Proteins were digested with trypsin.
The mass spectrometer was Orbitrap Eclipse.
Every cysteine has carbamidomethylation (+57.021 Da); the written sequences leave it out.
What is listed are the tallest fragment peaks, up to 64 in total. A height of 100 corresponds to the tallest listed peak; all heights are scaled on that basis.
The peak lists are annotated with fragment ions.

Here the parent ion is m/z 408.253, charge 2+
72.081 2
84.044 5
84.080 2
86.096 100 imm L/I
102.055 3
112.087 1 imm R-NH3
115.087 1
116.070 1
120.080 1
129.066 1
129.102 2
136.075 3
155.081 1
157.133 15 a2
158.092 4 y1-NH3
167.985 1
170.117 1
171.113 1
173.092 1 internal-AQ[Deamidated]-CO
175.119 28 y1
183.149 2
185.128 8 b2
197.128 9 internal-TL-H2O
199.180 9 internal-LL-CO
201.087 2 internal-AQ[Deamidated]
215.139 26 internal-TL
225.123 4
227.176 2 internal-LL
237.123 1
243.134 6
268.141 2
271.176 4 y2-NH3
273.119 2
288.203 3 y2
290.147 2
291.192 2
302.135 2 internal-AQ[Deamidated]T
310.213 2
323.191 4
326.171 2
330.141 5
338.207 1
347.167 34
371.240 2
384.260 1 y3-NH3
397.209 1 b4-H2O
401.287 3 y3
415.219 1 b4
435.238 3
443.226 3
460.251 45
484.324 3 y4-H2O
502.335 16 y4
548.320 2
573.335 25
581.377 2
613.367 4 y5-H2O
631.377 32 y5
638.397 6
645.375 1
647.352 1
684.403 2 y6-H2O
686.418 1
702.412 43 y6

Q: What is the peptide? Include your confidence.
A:
* IAQ[Deamidated]TLLR: 99%

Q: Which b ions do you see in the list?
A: b2 and b4.

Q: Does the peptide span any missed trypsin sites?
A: No.